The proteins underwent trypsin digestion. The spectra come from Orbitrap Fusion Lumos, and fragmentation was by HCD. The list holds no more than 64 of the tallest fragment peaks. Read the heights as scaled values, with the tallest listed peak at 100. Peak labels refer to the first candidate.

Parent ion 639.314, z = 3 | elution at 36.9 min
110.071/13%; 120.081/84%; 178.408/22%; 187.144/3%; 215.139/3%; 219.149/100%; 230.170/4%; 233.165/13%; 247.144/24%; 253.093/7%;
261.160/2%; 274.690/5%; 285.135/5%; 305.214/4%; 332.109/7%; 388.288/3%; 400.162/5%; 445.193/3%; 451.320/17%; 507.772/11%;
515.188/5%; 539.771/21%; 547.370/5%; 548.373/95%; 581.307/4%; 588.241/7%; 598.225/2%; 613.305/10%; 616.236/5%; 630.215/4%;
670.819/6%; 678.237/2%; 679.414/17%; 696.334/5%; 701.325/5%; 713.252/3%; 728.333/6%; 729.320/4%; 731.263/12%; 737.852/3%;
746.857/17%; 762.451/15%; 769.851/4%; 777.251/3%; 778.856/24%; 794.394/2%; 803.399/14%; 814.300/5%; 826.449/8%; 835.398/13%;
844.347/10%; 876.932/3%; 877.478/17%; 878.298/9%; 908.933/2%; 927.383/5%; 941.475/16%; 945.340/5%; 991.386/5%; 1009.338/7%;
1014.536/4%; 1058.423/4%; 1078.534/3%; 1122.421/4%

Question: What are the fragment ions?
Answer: 110.071 is imm H, 120.081 is imm F, 187.144 is internal IT-28, 215.139 is internal IT, 219.149 is a_2, 233.165 is internal FI-28, 247.144 is b_2, 253.093 is internal HD, 261.160 is internal FI, 274.690 is y_2^2+, 285.135 is internal FH, 305.214 is tag ion, 332.109 is internal TDD, 400.162 is internal DFH, 445.193 is internal ITDD, 451.320 is y_1, 507.772 is y_6-64^2+, 515.188 is internal DDFH, 539.771 is y_6^2+, 548.373 is y_2, 581.307 is y_7-64^2+, 613.305 is y_7^2+, 670.819 is y_8^2+, 679.414 is y_3, 696.334 is y_9-64^2+, 728.333 is y_9^2+, 746.857 is y_10-64^2+, 762.451 is y_4-64, 769.851 is y_10-18^2+, 778.856 is y_10^2+, 803.399 is y_11-64^2+, 826.449 is y_4, 835.398 is y_11^2+, 876.932 is y_12-64^2+, 877.478 is y_5-64, 908.933 is y_12^2+, 941.475 is y_5, 1014.536 is y_6-64, 1078.534 is y_6

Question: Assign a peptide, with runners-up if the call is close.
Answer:
- VFITDDFHDM[+15.9949]MPK[+304.2071]: 0.98